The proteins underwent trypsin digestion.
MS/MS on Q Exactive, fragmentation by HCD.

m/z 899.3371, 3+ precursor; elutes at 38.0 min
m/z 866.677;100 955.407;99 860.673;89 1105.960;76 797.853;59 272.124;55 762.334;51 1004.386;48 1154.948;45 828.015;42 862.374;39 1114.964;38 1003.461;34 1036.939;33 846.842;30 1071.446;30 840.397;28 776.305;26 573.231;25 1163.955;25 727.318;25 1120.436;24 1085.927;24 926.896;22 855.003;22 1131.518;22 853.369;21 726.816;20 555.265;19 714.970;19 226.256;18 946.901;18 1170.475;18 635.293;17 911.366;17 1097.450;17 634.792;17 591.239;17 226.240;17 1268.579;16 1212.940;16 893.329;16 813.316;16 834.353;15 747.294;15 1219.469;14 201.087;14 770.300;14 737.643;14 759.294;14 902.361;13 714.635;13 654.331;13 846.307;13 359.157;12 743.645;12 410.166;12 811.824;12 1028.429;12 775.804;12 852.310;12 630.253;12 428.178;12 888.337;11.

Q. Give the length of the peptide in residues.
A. It has 23 residues.

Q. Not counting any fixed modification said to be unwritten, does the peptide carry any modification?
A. Affirmative: phosphorylation on S5 and phosphorylation on S12.

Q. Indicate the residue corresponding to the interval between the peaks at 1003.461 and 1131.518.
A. The match is glutamine (Q): gap 128.057, residue mass 128.059.

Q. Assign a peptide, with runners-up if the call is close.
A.
* AAESS(+79.97)YGEEAAS(+79.97)DHQYGEVNHER (probable, 95%)

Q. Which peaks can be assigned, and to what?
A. 201.087 int AE | 272.124 b3 | 359.157 b4 | 428.178 b5-H3PO4 | 555.265 y4 | 591.239 b6-H3PO4 | 634.792 y10^2 | 635.293 y10^2 M+1 | 654.331 y5 | 726.816 y12-H3PO4^2 | 727.318 y12-H3PO4^2 M+1 | 762.334 y13-H3PO4^2 | 775.804 y12^2 | 797.853 y14-H3PO4^2 | 840.397 y7 | 846.842 y14^2 | 862.374 y15-H3PO4^2 | 866.677 prec-H3PO4^3 | 893.329 prec-H2O^3 | 902.361 y15-H2O^2 | 911.366 y15^2 | 926.896 y16-H3PO4^2 | 955.407 y17-H3PO4^2 | 1003.461 y8 | 1036.939 y18-H3PO4^2 | 1085.927 y18^2 | 1120.436 y19-H3PO4^2 | 1131.518 y9 | 1163.955 y20-H3PO4^2 | 1212.940 y20^2 | 1268.579 y10

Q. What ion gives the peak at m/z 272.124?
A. m/z 272.124 corresponds to b3, i.e. the first 3 residues (AAE), charge 1+.